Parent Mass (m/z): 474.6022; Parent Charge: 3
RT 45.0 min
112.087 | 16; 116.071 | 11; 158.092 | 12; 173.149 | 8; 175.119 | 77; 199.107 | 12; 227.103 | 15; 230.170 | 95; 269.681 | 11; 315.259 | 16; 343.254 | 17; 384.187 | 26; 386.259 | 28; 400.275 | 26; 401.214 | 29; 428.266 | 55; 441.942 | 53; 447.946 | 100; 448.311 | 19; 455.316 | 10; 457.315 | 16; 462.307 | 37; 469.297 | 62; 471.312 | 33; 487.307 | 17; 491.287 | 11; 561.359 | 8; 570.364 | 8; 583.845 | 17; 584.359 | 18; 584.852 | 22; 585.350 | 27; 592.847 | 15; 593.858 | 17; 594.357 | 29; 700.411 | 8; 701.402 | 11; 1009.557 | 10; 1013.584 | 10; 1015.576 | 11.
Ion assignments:
175.119 → y1 +R
401.214 → y3 +PE
428.266 → y5++ +PK(tmt)
343.254 → b1 +(tmt)-L
400.275 → b2 +G
158.092 → y1-NH3
384.187 → y3-NH3
491.287 → y7-H3PO4++
469.297 → b3-H3PO4
462.307 → b5-H3PO4++
315.259 → a1
441.942 → p-H3PO4+++
199.107 → internal PE-CO
227.103 → internal PE
455.316 → internal PK(tmt)
584.359 → internal K(tmt)PE
112.087 → R-NH3 immonium
230.170 → intact tag
Likeliest peptide: (tmt)-LGS(ph)PK(tmt)PER [99%]
Mods: a TMT 6/10/11-plex tag on the N-terminus, phosphorylation on S3 and a TMT 6/10/11-plex tag on K5; Elemental formula: C54[13C]8H107N14[15N]2O19P; Calculated mass: 1420.7845 Da; Bond coverage: 5 of 7; Protein's organism: Homo sapiens; Precursor neutral mass: 1420.785 Da; Order not fixed by the main ion series: P4-K5, P6-E7

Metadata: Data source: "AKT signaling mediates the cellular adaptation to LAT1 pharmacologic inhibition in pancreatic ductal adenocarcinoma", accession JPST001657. The sample was sourced from Homo sapiens. Cleaved with trypsin. These spectra were measured on Q Exactive.